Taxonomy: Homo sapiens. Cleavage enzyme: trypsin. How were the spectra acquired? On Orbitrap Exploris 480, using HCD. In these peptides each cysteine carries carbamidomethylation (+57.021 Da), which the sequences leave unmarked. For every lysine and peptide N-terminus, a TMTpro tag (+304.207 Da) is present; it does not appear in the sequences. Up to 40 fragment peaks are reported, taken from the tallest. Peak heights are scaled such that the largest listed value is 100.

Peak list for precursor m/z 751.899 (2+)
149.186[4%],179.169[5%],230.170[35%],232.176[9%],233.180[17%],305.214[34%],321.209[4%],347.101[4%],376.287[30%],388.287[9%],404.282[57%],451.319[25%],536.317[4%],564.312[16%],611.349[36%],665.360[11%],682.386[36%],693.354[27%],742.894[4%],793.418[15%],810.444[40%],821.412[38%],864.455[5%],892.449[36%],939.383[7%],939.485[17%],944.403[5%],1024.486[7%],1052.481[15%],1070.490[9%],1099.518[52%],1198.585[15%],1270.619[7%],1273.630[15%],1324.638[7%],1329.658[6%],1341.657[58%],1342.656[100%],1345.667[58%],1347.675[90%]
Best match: VCEGAACK [almost certain, 99%]
PTMs: only the fixed ones
Elemental formula: C50[13C]14H109N13[15N]4O19S2
Monoisotopic mass: 1501.7878 Da
From protein: Complement C5 (C5, P01031)
Location: 1519-1526
Protein's organism: Homo sapiens
Assigned peaks: 451.319 = y1+, 611.349 = y2+, 682.386 = y3+, 810.444 = y5+, 939.485 = y6+, 1099.518 = y7+, 404.282 = b1+, 564.312 = b2+, 693.354 = b3+, 821.412 = b5+, 892.449 = b6+, 1052.481 = b7+, 793.418 = y5-NH3+, 376.287 = a1+, 536.317 = a2+, 665.360 = a3+, 864.455 = a6+, 1024.486 = a7+, 742.894 = precursor-H2O++, 347.101 = int. CEG, 305.214 = cleaved tag